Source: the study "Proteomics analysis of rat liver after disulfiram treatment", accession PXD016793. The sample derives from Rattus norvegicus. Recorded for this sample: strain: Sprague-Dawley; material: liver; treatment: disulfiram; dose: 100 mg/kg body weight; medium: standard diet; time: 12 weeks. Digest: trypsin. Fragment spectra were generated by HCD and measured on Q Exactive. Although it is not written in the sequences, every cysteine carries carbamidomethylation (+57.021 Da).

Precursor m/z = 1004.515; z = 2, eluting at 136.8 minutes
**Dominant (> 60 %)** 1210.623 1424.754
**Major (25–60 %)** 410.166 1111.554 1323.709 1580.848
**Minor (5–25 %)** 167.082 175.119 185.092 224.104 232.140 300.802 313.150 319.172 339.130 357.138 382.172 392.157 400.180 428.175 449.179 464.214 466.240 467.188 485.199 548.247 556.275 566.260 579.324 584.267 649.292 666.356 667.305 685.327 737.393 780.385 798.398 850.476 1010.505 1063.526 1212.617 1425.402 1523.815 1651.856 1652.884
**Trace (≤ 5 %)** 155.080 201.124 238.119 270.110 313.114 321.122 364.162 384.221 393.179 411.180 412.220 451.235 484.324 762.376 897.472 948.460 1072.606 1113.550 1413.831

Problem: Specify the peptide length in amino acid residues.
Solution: 20 amino acid residues.

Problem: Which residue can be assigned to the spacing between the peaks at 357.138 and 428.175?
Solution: The gap is 71.037, which matches alanine (A), residue mass 71.037.

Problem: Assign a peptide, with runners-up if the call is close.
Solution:
1) DGPSAGVTIVTCLASLFSGR (0.99)

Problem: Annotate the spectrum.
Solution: 155.08 [int. GP]; 167.08 [int. PS-H2O]; 175.12 [y(1)]; 185.09 [int. PS]; 201.12 [int. VT]; 232.14 [y(2)]; 270.11 [b(3)]; 313.15 [int. GPSA]; 319.17 [y(3)]; 339.13 [b(4)-H2O]; 357.14 [b(4)]; 400.18 [a(5)]; 410.17 [b(5)-H2O]; 412.22 [int. PSAGV]; 428.18 [b(5)]; 466.24 [y(4)]; 467.19 [b(6)-H2O]; 485.20 [b(6)]; 556.28 [y(10)^2]; 566.26 [b(7)-H2O]; 579.32 [y(5)]; 584.27 [b(7)]; 666.36 [y(6)]; 667.31 [b(8)-H2O]; 737.39 [y(7)]; 780.39 [b(9)-H2O]; 798.40 [b(9)]; 850.48 [y(8)]; 897.47 [b(10)]; 1010.51 [y(9)]; 1111.55 [y(10)]; 1210.62 [y(11)]; 1323.71 [y(12)]; 1424.75 [y(13)]; 1523.82 [y(14)]; 1580.85 [y(15)]